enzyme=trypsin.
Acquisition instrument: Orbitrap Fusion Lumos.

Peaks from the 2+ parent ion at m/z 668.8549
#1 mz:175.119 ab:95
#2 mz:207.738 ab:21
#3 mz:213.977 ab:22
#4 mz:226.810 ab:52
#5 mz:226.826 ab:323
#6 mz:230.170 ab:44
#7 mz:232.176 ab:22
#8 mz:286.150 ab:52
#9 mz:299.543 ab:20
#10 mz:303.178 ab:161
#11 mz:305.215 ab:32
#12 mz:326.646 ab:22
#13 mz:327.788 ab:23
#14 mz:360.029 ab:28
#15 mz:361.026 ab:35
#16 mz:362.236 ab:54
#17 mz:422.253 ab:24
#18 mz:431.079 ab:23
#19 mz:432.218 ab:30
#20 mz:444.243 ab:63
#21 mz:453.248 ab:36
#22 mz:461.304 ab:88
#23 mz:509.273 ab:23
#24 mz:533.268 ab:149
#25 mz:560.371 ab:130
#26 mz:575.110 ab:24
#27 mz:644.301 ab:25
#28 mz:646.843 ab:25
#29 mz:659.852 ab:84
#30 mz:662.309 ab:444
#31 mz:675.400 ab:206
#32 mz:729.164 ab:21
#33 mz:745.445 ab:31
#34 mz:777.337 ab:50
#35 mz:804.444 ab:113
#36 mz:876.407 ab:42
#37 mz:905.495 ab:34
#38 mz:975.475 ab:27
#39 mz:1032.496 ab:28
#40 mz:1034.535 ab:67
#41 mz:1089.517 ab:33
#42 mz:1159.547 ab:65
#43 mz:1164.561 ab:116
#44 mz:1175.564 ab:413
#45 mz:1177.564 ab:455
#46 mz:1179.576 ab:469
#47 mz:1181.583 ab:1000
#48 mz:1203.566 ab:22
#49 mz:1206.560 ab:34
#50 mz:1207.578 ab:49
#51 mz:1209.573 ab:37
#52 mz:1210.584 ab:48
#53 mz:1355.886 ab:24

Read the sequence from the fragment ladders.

The 2+ precursor ion, m/z 668.8549, has neutral mass 1335.695 Da.

From a start of water plus a proton (19.018), the y ions read from the C-terminal end:
y1 175.119: +156.101 = R
y? 303.178: +128.059 = a gap that may be Q, or A + G (this step gives no order)
y? 432.218: +129.040 = E
y? 533.268: +101.050 = T
y? 662.309: +129.041 = E
y? 777.337: +115.028 = D
y? 876.407: +99.070 = V
y? 975.475: +99.068 = V
Difference between MH+ and the last y ion: 361.23 = G with the terminal +304.21

Reading from the N-terminal end, the b series starts at a proton (1.007):
b1 362.236: +361.229 = G with the terminal +304.21
b2 461.304: +99.068 = V
b3 560.371: +99.067 = V
b4 675.400: +115.029 = D
b5 804.444: +129.044 = E
b6 905.495: +101.051 = T
b7 1034.535: +129.040 = E
What remains between the final b ion and the whole peptide (MH+, less water)? 284.16 = a gap that may be Q + R (this step gives no order)

Reading, N- to C-terminus: [TMTpro]-GVVDETE[gap 128.059]R (unresolved stretches are given as masses).

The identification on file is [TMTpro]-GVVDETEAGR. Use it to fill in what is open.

AG accounts for the 128.059 gap (calc. 128.059).
Calculated mass 1335.695 Da; observed 1335.695 Da.

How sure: near certain
Peak annotations:
y1	175.119
y3-NH3	286.150
y3	303.178
intact tag	305.215
b1	362.236
y4	432.218
b2	461.304
y5	533.268
b3	560.371
y6-H2O	644.301
p-H2O++	659.852
y6	662.309
b4	675.400
y7	777.337
b5	804.444
y8	876.407
b6	905.495
y9	975.475
b7	1034.535